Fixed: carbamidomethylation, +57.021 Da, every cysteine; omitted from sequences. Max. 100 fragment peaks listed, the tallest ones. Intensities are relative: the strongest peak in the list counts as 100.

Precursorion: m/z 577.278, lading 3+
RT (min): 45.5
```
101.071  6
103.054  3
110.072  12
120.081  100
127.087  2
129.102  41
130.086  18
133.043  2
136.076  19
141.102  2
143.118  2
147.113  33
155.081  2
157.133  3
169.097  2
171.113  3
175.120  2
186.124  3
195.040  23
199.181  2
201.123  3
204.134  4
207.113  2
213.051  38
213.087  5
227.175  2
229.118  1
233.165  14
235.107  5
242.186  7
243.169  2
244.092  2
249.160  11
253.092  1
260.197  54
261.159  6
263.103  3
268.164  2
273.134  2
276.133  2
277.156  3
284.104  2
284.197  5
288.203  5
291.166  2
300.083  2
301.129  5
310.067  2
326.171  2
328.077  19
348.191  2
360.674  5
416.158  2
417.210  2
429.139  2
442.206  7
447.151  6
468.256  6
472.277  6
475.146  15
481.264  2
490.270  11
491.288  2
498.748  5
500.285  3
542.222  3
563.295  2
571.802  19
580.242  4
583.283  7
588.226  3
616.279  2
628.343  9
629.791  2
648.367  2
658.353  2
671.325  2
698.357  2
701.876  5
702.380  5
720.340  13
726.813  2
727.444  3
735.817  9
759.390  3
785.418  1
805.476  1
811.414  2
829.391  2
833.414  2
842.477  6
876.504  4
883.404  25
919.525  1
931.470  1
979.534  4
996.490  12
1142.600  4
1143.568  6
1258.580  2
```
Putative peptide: DN(-nh3)DFIYHDRVPDLK
Estimated confidence: 0.75
Also possible: anything else, 0.25
Matched peaks:
y1 147.113
y2 260.197
y4 472.277
y6 727.444
y7 842.477
y8 979.534
y8^2 490.270
y9 1142.600
y9^2 571.802
y10^2 628.343
y11^2 701.876
y11^3 468.256
y12^2 759.390
b2 213.051
b3 328.077
b4 475.146
b5 588.226
b9^2 580.242
b12^2 735.817
y1-H2O 129.102
y1-NH3 130.086
y2-H2O 242.186
y2-NH3 243.169
y8-H2O^2 481.264
b2-H2O 195.040
b3-H2O 310.067
b12-H2O^2 726.813
a3 300.083
a4 447.151
int DL-CO 201.123
int PD 213.087
int DL 229.118
int FI-CO 233.165
int DF-CO 235.107
int IY-CO 249.160
int HD 253.092
int FI 261.159
int DF 263.103
int YH-CO 273.134
int IY 277.156
int YH 301.129
int PDL 326.171
int YHD 416.158
immonium H 110.072
immonium F 120.081
immonium Y 136.076
y11^2 13C 702.380

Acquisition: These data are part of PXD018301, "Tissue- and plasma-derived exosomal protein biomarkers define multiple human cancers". Species in the dataset: Homo sapiens and Mus musculus. Peptides were produced with trypsin as the protease. MS/MS fragmentation: HCD.